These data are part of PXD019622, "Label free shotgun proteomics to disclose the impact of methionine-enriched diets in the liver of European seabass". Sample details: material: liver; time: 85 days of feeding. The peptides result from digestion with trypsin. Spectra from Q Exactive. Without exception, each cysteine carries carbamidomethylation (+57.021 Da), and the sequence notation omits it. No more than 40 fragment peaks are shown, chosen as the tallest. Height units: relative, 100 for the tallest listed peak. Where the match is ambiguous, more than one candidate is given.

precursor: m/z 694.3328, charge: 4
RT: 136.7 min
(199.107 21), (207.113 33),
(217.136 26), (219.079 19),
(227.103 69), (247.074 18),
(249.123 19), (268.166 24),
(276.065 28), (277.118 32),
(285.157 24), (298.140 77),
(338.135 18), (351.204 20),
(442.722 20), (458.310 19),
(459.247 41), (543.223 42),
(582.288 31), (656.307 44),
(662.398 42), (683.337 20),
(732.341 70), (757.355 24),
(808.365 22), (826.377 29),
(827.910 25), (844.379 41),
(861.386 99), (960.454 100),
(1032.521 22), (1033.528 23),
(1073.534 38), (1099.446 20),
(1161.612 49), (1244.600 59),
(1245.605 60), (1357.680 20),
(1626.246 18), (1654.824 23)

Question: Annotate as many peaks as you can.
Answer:
| m/z | ion |
|---|---|
| 459.247 | y3 +FHR |
| 732.341 | y6 +GTD |
| 861.386 | y7 +E |
| 960.454 | y8 +V |
| 1073.534 | y9 +L |
| 1244.600 | y11 +GN |
| 1357.680 | y12 +L |
| 1654.824 | y15 +PEA |
| 827.910 | y15++ |
| 543.223 | b5 |
| 656.307 | b6 +L |
| 757.355 | b7 +T |
| 844.379 | b8 +S |
| 826.377 | b8-H2O |
| 199.107 | int(EP-CO) |
| 227.103 | int(EP) |
| 249.123 | int(FE-CO) |
| 268.166 | int(PGL) |
| 276.065 | int(CD) |
| 277.118 | int(FE) |
| 285.157 | int(LGN) |
| 298.140 | int(PEA) |
| 582.288 | int(PEALGN) |
| 1245.605 | y11 13C |

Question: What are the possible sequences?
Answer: ICDPGLTSFEPEALGNLVEGTDFHR
Reliability: 99%

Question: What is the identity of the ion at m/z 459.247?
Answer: m/z 459.247 is labelled y3, which refers to the last 3 residues (FHR), charge 1+.